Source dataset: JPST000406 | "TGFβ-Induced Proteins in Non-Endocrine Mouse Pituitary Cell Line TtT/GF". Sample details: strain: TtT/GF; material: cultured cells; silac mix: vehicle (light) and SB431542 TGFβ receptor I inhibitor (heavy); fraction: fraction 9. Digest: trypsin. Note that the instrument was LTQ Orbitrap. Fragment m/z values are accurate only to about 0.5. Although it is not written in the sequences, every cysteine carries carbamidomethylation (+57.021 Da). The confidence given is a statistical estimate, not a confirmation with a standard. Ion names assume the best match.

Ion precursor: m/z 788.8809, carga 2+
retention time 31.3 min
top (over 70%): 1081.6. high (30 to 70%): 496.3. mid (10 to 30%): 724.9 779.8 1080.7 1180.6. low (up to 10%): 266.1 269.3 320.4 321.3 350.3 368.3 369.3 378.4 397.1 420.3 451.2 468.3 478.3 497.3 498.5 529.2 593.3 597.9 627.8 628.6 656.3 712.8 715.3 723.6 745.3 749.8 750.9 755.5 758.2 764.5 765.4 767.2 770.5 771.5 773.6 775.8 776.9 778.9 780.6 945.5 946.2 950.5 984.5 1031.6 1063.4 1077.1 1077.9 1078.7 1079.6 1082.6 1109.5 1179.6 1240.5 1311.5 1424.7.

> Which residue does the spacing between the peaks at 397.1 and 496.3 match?
Peak-to-peak difference 99.2; matches valine (V), residue mass 99.1.

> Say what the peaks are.
1081.6 = y10+, 1180.6 = y11+ +V, 724.9 = y13++ +HM, 397.1 = b4+, 496.3 = b5+ +V, 1424.7 = b14+, 764.5 = y7-H2O+, 765.4 = y7-NH3+, 478.3 = b5-H2O+, 369.3 = a4+, 1311.5 = b13+ or y12+, 779.8 = precursor-H2O++, 497.3 = b5+ M+1, 1082.6 = y10+ M+1

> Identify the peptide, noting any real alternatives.
  AGHMVPSDQGEMALK(+6) (confidence 99%)